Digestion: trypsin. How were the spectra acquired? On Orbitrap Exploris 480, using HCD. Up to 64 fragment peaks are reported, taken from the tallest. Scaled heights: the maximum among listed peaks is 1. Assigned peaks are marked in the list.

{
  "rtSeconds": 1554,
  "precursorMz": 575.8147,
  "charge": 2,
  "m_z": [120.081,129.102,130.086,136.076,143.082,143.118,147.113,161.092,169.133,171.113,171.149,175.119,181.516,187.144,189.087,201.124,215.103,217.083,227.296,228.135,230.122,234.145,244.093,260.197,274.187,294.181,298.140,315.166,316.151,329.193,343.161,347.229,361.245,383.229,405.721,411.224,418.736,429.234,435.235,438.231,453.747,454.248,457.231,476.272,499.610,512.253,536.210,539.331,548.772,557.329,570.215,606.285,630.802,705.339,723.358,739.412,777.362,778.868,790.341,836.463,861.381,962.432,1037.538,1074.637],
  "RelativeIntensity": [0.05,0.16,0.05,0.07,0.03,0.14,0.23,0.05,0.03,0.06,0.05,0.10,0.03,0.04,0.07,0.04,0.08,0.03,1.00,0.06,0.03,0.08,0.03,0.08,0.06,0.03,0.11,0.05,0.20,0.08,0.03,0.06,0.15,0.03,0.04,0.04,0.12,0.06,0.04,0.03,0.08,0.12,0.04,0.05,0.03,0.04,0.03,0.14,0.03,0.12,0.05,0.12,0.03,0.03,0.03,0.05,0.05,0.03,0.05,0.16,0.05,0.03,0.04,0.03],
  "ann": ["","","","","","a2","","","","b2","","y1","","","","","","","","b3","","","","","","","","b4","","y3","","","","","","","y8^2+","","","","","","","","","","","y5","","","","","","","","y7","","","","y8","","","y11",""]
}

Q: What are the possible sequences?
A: LGGSPAEPIPGR (confidence 99%)